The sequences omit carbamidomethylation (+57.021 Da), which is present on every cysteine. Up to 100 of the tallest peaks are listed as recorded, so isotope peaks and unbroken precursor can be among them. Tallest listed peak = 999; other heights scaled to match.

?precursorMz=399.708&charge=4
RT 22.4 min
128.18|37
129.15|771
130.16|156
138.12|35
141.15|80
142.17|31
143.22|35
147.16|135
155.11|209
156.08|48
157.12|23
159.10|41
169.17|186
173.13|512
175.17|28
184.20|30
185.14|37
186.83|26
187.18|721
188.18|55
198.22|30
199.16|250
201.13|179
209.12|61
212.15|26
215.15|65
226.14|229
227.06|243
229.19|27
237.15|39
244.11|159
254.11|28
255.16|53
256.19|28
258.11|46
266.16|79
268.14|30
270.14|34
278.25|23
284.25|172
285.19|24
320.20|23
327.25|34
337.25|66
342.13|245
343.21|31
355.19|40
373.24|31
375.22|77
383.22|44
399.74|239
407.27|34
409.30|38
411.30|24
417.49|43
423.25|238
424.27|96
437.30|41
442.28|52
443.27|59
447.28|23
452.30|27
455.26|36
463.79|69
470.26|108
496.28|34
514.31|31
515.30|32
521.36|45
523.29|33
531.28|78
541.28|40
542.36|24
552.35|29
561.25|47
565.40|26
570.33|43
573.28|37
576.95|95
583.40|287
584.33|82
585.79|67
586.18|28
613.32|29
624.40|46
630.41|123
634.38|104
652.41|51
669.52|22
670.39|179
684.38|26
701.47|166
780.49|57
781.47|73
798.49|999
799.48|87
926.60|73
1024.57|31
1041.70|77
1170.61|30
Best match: AEGAPEDKPAVRPMK [confident, 99%]
Modified residues: none; Share of listed intensity explained: 40%; Backbone bonds with an ion: 13 of 14; Protein: ADP,ATP carrier protein (AB1Y20_022401, A0AB34JJH5); Residues: 59-73; Organism: Prymnesium parvum; Neutral mass: 1594.803 Da; Peptide ends: one end was not made by the enzyme
Fragment assignments: 129.15 = y1-H2O, 147.16 = y1, 173.13 = a2, 201.13 = b2, 258.11 = b3, 278.25 = y2, 375.22 = y3, 423.25 = y11+++, 463.79 = y8++, 514.31 = y4-NH3, 521.36 = y9++, 531.28 = y4, 576.95 = y10-H2O++, 630.41 = y5, 634.38 = y11++, 684.38 = y6-NH3, 701.47 = y6, 798.49 = y7, 799.48 = y7 isotope, 926.60 = y8, 1041.70 = y9, 1170.61 = y10

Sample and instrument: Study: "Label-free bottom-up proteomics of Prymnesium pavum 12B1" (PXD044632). organism=Prymnesium parvum. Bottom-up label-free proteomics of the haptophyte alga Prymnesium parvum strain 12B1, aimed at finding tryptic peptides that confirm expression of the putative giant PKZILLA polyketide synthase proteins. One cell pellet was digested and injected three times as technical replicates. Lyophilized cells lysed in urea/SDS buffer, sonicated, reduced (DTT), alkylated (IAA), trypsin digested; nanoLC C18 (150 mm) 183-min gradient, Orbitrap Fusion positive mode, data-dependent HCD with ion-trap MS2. Conditions of this sample: strain: 12B1; material: lyophilized cell pellet; extract: tryptic peptides (urea/SDS lysate). Protein cleavage by trypsin. The measurements used Orbitrap Fusion as the mass spectrometer and HCD for fragmentation. Fragments were measured at unit resolution, so match them within 0.5 m/z.